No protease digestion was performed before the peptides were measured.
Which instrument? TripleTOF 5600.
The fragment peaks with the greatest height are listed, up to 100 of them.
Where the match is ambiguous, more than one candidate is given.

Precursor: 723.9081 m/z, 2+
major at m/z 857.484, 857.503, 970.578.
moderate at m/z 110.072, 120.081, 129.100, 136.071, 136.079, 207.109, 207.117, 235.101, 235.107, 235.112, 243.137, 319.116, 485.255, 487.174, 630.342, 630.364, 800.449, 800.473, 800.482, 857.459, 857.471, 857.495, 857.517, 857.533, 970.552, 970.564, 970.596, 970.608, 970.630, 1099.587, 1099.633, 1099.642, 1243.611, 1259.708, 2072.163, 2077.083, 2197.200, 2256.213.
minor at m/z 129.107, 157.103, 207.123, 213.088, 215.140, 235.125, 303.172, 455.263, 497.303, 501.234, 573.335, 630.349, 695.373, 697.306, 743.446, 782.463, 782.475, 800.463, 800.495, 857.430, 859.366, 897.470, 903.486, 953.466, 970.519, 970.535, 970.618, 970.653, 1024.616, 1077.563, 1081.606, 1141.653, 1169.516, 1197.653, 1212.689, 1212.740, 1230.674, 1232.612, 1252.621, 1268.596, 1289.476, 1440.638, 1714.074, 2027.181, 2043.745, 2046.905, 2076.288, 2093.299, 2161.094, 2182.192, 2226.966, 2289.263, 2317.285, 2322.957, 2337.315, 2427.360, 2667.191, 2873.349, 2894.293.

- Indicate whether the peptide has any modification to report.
  No modifications to list.

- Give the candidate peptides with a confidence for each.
  AYLELGGLGERVLG - 0.99

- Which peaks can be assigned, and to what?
  a2: 207.109
b2: 235.107
y5: 573.335
y6: 630.364
y7: 743.446
y8-H2O: 782.463
y8: 800.463
y9: 857.484
y10: 970.564
y11-H2O: 1081.606
y11: 1099.633
y12: 1212.689

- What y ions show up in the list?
  y5, y6, y7, y8, y9, y10, y11 and y12.

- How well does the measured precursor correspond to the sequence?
  With a calculated m/z of 723.9012, the error comes to +9.5 ppm.

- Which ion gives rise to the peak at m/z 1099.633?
  For m/z 1099.633, the assignment is y11: the last 11 residues (ELGGLGERVLG), charge 1+.

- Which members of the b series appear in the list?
  b2.